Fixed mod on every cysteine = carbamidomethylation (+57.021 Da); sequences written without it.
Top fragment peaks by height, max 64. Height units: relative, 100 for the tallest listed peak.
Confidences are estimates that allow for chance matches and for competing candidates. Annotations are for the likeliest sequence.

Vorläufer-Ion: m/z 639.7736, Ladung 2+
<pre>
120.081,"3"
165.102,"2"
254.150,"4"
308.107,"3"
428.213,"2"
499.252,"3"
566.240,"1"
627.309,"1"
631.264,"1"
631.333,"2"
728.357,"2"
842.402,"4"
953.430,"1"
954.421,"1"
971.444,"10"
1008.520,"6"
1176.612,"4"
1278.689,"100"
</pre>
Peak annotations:
428.213	y4
499.252	y5 +A
627.309	y6 +Q
728.357	y7 +T
842.402	y8 +N
971.444	y9 +E
566.240	y10++ +C
308.107	b2 +FC
953.430	y9-H2O
954.421	y9-NH3
631.264	p-NH3++
120.081	immonium F
Peptide: FCENTQAGEGR(+10)
Confidence: confident
Competing matches: nothing close
Elemental formula: C44[13C]6H77N13[15N]4O20S; Calculated mass: 1277.5334 Da; Precursor mass error: -0.6 ppm; Intensity explained: 22%; Backbone bonds with an ion: 7 of 10; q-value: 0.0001; From protein: Golgi apparatus protein 1 (GLG1, Q92896); Species: Homo sapiens; Order not shown by the fragments: G8-R11

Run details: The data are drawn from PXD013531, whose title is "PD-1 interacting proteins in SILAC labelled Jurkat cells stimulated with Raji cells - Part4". The biological material was derived from Homo sapiens. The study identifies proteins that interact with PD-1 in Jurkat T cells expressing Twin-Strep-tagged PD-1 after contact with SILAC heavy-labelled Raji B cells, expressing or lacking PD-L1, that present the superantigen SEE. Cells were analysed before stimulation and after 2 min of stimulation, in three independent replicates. Digestion was done with trypsin. The experiment used Orbitrap Fusion Lumos as its mass spectrometer. Processing: isotope clusters collapsed and converted to charge 1; other peaks left as measured.